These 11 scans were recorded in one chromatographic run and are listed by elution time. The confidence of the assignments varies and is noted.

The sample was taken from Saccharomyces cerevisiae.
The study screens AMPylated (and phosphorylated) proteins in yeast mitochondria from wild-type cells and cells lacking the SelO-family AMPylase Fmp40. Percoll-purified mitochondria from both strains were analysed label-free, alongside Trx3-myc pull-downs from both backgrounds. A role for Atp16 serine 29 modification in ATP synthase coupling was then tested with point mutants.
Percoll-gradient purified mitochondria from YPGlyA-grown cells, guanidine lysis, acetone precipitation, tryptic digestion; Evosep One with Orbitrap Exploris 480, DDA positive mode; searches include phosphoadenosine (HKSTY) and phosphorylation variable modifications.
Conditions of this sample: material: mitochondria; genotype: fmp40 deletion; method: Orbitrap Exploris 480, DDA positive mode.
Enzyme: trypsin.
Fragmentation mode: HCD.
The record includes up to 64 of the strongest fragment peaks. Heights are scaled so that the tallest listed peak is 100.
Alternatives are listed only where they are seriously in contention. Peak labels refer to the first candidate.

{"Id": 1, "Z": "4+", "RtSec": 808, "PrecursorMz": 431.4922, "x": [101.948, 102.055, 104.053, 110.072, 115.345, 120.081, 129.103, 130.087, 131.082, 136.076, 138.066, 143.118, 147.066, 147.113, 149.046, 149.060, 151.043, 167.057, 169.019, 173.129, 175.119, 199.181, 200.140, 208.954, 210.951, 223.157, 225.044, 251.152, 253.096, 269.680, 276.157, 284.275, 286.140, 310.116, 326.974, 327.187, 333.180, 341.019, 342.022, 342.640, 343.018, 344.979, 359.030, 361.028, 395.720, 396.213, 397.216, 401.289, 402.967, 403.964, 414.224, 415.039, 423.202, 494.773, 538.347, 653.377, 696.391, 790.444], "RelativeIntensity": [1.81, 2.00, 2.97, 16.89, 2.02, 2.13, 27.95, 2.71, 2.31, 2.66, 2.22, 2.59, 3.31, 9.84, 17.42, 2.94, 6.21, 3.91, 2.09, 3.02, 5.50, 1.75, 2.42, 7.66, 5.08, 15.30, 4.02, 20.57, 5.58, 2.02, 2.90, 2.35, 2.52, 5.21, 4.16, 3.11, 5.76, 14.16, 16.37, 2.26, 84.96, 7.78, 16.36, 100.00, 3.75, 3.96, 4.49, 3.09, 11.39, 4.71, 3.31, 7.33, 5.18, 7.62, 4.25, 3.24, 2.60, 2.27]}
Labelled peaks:
110.072,imm(H)
175.119,y1
253.096,b2
269.680,y4(2+)
310.116,b3
327.187,y5(2+)
395.720,y6(2+)
401.289,y3
423.202,b4
494.773,y8(2+)
538.347,y4
653.377,y5
790.444,y6
Candidate peptides: {"DHGLLAKPTHDHIIR": 0.90}
Modifications: none; Elemental formula: C76H123N25O21; Bond coverage: 9 of 14

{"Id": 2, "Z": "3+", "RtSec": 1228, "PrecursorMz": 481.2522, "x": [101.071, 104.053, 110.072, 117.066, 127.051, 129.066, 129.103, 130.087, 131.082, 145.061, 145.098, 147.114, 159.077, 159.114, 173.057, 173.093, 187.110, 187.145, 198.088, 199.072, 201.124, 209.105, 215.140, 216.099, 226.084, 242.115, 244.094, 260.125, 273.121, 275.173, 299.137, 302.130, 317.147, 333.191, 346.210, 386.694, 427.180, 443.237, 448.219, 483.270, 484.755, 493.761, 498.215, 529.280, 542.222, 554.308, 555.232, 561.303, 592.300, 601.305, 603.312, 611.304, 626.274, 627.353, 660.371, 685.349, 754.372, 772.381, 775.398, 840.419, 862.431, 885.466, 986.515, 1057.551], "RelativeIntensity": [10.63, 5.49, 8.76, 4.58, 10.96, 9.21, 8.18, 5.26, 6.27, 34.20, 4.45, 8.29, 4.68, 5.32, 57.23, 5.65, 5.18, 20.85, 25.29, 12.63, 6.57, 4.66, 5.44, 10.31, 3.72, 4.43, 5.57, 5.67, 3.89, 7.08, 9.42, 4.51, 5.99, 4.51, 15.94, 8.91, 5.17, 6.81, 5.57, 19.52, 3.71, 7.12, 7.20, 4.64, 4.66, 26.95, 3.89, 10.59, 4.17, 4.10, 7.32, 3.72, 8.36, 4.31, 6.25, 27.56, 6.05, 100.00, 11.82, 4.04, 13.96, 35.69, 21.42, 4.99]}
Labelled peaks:
201.124,a2
603.312,y5
627.353,b5
Candidate peptides: {"IDRELPDPTTER": 0.60, "another sequence or form": 0.40}

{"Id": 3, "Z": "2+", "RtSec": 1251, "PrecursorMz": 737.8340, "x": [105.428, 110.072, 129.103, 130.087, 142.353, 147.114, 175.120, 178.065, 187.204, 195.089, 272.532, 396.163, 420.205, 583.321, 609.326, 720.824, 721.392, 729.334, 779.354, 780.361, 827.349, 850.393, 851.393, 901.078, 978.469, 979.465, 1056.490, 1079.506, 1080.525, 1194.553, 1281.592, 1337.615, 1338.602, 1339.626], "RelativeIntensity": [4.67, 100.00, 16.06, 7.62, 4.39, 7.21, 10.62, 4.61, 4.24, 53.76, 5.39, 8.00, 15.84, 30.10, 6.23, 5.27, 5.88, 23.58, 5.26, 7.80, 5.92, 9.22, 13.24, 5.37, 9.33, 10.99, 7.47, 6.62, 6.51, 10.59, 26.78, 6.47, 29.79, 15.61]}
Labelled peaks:
110.072,imm(H)
175.120,y1
195.089,b2
396.163,b4
420.205,y3
729.334,precursor-NH3(2+)
779.354,y6
827.349,b8
850.393,y7
978.469,y8
979.465,y8 isotope
1079.506,y9
1337.615,y12
Candidate peptides: {"HGSNTQAMIDNMR": 0.99}
Modifications: none; Elemental formula: C57H95N21O21S2; Bond coverage: 9 of 12

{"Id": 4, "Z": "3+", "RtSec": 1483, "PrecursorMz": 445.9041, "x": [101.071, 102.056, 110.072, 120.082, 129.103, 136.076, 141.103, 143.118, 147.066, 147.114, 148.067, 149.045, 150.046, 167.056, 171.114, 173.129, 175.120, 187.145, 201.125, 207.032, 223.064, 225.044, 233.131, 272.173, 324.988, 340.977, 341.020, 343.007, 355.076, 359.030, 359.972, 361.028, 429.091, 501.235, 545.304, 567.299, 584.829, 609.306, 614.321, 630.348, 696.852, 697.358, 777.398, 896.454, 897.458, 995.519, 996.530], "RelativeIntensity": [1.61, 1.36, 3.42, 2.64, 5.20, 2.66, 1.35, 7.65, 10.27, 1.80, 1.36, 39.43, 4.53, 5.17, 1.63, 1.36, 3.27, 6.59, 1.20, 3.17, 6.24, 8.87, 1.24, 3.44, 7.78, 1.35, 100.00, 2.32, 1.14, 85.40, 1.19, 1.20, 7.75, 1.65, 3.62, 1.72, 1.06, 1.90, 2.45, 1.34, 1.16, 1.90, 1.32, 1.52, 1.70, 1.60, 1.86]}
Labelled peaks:
102.056,imm(E)
175.120,y1
501.235,b4
545.304,y5-CH4SO
609.306,y5
614.321,b5
897.458,b8-H2O
996.530,b9-H2O
Candidate peptides: {"NEKELLSTVM[Oxidation]R": 0.90}
Modifications: oxidation on M10; Elemental formula: C55H98N16O20S; Bond coverage: 4 of 10

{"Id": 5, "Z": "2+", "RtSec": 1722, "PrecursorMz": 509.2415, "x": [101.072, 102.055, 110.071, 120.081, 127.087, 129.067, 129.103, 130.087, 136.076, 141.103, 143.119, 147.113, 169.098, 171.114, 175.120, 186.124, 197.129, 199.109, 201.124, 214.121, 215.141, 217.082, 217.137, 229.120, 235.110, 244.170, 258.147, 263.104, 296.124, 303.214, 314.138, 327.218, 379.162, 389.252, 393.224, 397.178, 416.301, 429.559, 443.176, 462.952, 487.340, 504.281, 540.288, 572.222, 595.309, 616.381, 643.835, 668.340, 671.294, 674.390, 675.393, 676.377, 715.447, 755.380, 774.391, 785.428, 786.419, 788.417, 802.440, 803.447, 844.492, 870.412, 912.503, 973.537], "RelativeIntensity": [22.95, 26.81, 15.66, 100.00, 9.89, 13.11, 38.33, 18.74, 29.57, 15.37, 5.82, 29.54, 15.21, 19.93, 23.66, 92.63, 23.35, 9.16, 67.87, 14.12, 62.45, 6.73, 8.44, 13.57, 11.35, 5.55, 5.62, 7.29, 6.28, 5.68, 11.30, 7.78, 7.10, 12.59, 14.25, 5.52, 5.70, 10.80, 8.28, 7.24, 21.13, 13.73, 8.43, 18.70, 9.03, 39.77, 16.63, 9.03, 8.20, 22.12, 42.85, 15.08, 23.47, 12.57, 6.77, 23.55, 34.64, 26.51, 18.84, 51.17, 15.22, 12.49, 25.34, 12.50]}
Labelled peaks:
101.072,imm(Q)
120.081,imm(F)
129.103,y1-H2O
130.087,y1-NH3
136.076,imm(Y)
147.113,y1
235.110,a2
263.104,b2
540.288,y4
668.340,y5
755.380,y6
870.412,y7
Candidate peptides: {"FDSQYMVK": 0.99}
Modifications: none; Elemental formula: C46H68N10O14S; Bond coverage: 5 of 7
Probably co-isolated: NVQGIDLTR/2 at m/z 508.28, with y1 175.120, b2 214.121, y3 389.252, y4 504.281, y6 674.390, y7 802.440

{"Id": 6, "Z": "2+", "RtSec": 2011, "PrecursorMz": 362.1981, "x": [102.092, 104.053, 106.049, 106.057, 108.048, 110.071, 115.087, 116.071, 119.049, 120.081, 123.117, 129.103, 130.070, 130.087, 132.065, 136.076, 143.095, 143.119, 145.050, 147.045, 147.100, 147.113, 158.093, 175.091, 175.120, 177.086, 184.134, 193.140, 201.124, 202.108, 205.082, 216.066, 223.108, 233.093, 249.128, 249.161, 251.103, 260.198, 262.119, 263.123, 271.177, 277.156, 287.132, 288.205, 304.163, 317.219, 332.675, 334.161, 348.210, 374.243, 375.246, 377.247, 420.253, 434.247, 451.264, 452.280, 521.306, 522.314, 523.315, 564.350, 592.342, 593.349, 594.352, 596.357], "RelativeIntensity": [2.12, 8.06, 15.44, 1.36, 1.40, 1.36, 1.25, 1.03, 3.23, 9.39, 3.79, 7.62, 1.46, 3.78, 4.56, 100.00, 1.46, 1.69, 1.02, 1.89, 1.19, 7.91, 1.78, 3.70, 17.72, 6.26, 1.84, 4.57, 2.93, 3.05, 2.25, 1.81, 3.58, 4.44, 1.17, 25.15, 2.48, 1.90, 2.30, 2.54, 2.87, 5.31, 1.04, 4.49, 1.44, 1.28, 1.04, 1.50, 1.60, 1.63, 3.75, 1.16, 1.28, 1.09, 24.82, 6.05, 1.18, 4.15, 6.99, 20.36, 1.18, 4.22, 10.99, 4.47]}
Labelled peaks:
104.053,imm(M)
120.081,imm(F)
129.103,y1-H2O
130.087,y1-NH3
147.113,y1
175.091,a2
260.198,y2
317.219,y3
374.243,y4
521.306,y5
592.342,y6
Candidate peptides: {"MAFGGLK": 0.90}
Modifications: none; Elemental formula: C33H54N8O8S; Bond coverage: 6 of 6

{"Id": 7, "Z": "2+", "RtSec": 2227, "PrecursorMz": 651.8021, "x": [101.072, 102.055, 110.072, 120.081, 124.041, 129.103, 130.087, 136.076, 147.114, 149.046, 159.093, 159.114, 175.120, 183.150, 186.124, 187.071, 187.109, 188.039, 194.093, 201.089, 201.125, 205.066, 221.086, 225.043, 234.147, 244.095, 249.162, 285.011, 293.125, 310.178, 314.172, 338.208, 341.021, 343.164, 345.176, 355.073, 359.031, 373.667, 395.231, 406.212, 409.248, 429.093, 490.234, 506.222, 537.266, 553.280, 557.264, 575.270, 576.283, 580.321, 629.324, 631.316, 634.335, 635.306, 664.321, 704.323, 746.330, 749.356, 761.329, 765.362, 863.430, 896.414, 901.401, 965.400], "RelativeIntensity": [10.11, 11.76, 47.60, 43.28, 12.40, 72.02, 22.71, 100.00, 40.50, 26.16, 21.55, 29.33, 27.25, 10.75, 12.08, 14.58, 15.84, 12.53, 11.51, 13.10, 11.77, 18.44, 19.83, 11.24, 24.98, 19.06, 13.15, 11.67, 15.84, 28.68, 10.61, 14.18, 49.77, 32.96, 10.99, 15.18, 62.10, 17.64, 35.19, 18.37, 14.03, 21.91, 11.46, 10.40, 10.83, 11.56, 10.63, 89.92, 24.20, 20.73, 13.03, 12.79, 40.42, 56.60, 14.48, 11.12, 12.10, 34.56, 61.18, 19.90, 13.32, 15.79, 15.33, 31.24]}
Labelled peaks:
101.072,imm(Q)
102.055,imm(E)
129.103,y1-H2O
130.087,y1-NH3
147.114,y1
234.147,y2
338.208,b3
345.176,y3-H2O
395.231,b4
557.264,y5-H2O
575.270,y5
704.323,y6
761.329,y7
901.401,y9-CH4SO
965.400,y9
Candidate peptides: {"[Gln->pyro-Glu]-QLIGM[Oxidation]GEPDESK": 0.99}
Modifications: cyclisation to pyroglutamate on the N-terminus and oxidation on M5; Elemental formula: C54H87N13O22S; Bond coverage: 7 of 11

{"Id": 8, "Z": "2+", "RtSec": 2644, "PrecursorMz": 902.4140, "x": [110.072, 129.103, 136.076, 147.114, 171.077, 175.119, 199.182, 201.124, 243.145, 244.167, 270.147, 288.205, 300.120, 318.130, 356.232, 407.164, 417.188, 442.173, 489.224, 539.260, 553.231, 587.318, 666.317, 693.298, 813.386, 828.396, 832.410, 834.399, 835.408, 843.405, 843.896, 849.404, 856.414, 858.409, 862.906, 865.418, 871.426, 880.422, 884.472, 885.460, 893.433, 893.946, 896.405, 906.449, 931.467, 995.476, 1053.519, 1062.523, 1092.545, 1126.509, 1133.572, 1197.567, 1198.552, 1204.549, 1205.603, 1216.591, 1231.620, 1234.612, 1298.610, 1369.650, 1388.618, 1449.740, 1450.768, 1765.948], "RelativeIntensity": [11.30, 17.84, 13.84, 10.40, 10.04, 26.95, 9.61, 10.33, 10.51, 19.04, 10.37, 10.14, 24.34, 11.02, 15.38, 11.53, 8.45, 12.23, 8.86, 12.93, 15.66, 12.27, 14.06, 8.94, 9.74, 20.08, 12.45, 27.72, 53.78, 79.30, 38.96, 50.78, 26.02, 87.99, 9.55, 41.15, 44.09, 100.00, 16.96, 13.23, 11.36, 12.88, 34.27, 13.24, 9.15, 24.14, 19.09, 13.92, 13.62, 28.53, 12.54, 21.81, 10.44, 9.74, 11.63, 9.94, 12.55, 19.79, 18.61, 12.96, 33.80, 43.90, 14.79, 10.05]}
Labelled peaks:
129.103,y1-H2O
147.114,y1
201.124,b2
270.147,b3-H2O
417.188,b4-H2O
553.231,y5
666.317,y6
832.410,y8-CH4SO
896.405,y8
995.476,y9
1062.523,y10-CH4SO
1126.509,y10
1197.567,y11
1234.612,y12-CH4SO
1298.610,y12
1369.650,y13
Candidate peptides: {"VTSM[Oxidation]ATAMVTELGM[Oxidation]SDK": 0.99}
Modifications: oxidation on M4 and oxidation on M14; Elemental formula: C72H126N18O29S3; Bond coverage: 10 of 16

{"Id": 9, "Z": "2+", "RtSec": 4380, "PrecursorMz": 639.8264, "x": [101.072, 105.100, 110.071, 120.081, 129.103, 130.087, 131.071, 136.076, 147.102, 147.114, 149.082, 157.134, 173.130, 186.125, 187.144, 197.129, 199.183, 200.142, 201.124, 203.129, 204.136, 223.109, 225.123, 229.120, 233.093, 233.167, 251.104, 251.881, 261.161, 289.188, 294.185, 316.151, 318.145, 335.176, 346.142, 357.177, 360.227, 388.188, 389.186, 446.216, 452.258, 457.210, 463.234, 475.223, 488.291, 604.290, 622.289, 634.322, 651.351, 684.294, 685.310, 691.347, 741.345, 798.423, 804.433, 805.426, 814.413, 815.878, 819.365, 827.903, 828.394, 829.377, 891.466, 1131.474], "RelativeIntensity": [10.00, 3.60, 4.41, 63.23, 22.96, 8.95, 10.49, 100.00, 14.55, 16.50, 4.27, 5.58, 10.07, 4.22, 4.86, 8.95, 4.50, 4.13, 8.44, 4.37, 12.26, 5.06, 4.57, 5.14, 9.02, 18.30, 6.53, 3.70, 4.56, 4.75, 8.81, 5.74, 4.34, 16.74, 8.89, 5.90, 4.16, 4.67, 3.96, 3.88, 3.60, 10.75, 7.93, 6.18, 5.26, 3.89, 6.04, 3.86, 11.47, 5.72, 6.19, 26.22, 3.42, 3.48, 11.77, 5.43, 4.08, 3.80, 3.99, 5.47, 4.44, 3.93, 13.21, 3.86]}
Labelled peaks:
101.072,imm(Q)
129.103,y1-H2O
130.087,y1-NH3
136.076,imm(Y)
147.114,y1
173.130,internal SL-CO
186.125,y2-H2O
197.129,a2
201.124,internal SL
204.136,y2
223.109,internal YS-CO
225.123,b2
229.120,internal LD
233.093,internal YS-H2O
251.104,internal YS
316.151,internal SLD
318.145,y3-NH3
335.176,y3
357.177,internal DLQ
388.188,b3
446.216,y4-NH3
457.210,b4-H2O
463.234,y4
475.223,b4
691.347,y6
804.433,y7
891.466,y8
Candidate peptides: {"[Gln->pyro-Glu]-QIYSLDLQMGK": 0.99}
Modifications: cyclisation to pyroglutamate on the N-terminus; Elemental formula: C57H91N13O18S; Bond coverage: 8 of 10

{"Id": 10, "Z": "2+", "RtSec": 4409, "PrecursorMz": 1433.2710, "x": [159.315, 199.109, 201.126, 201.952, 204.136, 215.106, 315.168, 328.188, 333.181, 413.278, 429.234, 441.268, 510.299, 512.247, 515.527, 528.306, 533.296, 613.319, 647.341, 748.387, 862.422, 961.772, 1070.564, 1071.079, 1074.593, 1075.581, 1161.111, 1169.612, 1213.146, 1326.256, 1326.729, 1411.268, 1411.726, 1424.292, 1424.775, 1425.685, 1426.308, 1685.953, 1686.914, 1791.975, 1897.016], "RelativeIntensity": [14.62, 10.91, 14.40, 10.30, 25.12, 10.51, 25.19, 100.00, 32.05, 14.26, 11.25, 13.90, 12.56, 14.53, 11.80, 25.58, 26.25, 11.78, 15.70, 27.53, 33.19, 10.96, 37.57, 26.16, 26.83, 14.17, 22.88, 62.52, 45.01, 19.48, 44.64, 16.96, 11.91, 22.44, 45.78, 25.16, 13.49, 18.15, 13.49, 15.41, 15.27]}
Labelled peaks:
199.109,internal PT
201.126,internal IS
204.136,y2
215.106,b2
315.168,y3-H2O
328.188,b3
333.181,y3
413.278,a4
429.234,internal DLIS
441.268,b4
510.299,b5-H2O
528.306,b5
533.296,y5
647.341,y6
748.387,y7
862.422,y8
1070.564,y19(2+)
1074.593,y10
1161.111,y21-NH3(2+)
1169.612,y21(2+)
1213.146,y22(2+)
1424.292,precursor-H2O(2+)
1424.775,precursor-NH3(2+)
1685.953,y15
1791.975,b16
1897.016,y17-NH3
Candidate peptides: {"VDLISPTPELDLNRLDLVNTNTVEGK": 0.90}
Modifications: none; Elemental formula: C124H209N33O44; Bond coverage: 13 of 25

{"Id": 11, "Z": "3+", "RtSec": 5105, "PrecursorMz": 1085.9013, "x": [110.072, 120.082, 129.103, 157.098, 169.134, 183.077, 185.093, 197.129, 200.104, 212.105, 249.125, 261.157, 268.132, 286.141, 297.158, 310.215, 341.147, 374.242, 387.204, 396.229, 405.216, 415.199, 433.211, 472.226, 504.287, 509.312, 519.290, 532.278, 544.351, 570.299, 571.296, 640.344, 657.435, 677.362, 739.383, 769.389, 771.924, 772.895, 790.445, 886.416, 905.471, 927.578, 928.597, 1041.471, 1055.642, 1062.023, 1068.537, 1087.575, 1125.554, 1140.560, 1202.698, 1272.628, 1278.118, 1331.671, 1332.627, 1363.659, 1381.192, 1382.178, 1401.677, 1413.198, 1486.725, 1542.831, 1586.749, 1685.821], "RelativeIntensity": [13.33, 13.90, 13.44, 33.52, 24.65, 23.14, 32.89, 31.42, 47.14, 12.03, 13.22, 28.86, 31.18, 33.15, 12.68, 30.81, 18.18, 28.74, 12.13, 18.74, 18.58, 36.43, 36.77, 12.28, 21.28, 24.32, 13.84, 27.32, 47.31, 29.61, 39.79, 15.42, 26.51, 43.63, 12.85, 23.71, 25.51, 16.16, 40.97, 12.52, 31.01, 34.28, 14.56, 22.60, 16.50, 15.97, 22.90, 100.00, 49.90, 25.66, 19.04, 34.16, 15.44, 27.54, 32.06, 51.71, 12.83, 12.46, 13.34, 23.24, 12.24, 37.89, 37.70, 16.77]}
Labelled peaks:
120.082,imm(F)
129.103,y1-H2O
183.077,b2-NH3
200.104,b2
261.157,y2
297.158,b3
310.215,internal PVI
341.147,internal PNE
374.242,y3
396.229,b4
472.226,internal PIM[Oxidation]N
509.312,b5
544.351,y5
570.299,internal PVIME
571.296,internal PIM[Oxidation]NV
640.344,b6
657.435,y6
769.389,b7
771.924,y14(2+)
927.578,y9
1055.642,y10
1202.698,y11
1542.831,y14
Candidate peptides: {"AQPVIMEPIM[Oxidation]NVSVTSPNEFQGNVIGLLNK": 0.90}
Modifications: oxidation on M10; Elemental formula: C143H235N37O45S2; Bond coverage: 14 of 29
Probably co-isolated: SPTFVGDLTM[Oxidation]AHEGIVGGAEFGYDISAGSISR/3 at m/z 1086.52, with b2 185.093, b3 286.141, b4 433.211, y5 519.290, b5 532.278, y7 677.362, y8 790.445, y9 905.471, y10 1068.537, y11 1125.554, y12 1272.628, y13 1401.677, y16 1586.749, y17 1685.821